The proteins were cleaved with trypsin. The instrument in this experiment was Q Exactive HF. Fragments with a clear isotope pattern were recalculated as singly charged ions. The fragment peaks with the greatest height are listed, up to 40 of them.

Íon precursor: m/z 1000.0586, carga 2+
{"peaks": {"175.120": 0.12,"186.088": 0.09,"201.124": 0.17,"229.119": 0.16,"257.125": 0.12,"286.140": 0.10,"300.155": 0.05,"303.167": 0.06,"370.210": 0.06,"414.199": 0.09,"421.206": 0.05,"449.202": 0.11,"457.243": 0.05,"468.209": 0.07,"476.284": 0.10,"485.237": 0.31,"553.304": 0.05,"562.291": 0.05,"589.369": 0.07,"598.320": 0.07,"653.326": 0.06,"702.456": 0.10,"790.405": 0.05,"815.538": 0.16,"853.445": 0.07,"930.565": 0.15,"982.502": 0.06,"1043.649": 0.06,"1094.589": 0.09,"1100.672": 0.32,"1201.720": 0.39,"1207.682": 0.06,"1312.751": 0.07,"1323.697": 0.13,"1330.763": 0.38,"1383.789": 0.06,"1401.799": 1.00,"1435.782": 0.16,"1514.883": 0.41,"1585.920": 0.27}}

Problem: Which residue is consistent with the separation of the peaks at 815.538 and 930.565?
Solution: The residue mass of aspartate (D) is 115.027, which matches the gap of 115.027.

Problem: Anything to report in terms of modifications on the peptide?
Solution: No reportable modification.

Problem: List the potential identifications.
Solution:
- DIGQAIAETGIDILLSTLR (near certain, 99%)

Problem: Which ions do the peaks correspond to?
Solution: 1401.799 y13, 1514.883 y14, 1201.720 y11, 1330.763 y12, 1100.672 y10, 485.237 b5, 1585.920 y15, 201.124 a2, 229.119 b2, 815.538 y7, 930.565 y8, 257.125 GQA internal, 175.120 y1, 476.284 y4, 702.456 y6, 286.140 b3, 414.199 b4, 186.088 GQ internal, 589.369 y5, 598.320 b6, 1312.751 y12-H2O, 468.209 b5-NH3, 370.210 IGQA internal, 1383.789 y13-H2O, 1043.649 y9, 457.243 a5

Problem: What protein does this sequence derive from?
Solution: Cholestanetriol 26-monooxygenase (vdh1, A0ABY3YRP2), residues 376 to 394.

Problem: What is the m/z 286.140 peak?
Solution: The signal at m/z 286.140 is annotated b3: the first 3 residues (DIG), charge 1+.

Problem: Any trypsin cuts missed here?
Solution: No.

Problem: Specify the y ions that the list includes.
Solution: y1, y4, y5, y6, y7, y8, y9, y10, y11, y12, y13, y14 and y15.